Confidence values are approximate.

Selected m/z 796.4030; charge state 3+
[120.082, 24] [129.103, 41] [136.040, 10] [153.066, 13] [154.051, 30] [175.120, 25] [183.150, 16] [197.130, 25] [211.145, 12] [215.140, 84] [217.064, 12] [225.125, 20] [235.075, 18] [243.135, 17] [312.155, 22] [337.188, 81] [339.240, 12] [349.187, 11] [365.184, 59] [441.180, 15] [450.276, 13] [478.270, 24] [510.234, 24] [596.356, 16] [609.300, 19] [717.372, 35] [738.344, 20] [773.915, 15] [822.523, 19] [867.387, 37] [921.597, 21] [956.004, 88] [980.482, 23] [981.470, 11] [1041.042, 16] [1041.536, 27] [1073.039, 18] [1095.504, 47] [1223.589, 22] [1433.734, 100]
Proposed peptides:
- EISM(+15.99)PN(-17.03)GLLPLKDIEEVGYDR | leaning, 70%
Neutral mass: 2386.187 Da
Annotated peaks: 175.120 (y1); 510.234 (y4); 609.300 (y5); 738.344 (y6); 867.387 (y7); 980.482 (y8); 1095.504 (y9); 1223.589 (y10); 1433.734 (y12); 717.372 (y12++); 773.915 (y13++); 956.004 (y17++); 1073.039 (y19++); 243.135 (b2); 1041.042 (y19-CH4SO++); 225.125 (b2-H2O); 312.155 (b3-H2O); 215.140 (a2); 183.150 (internal LP-CO); 211.145 (internal LP); 217.064 (internal SM(+15.99)-H2O); 235.075 (internal SM(+15.99)); 339.240 (internal PLK); 365.184 (internal PN(-17.03)GL); 478.270 (internal PN(-17.03)GLL); 1041.536 (y19-CH4SO++ M+1)

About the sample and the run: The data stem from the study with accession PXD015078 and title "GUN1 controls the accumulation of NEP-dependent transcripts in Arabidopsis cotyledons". The sample originates from Arabidopsis thaliana. Proteins were subjected to digestion with trypsin. Spectra from Q Exactive.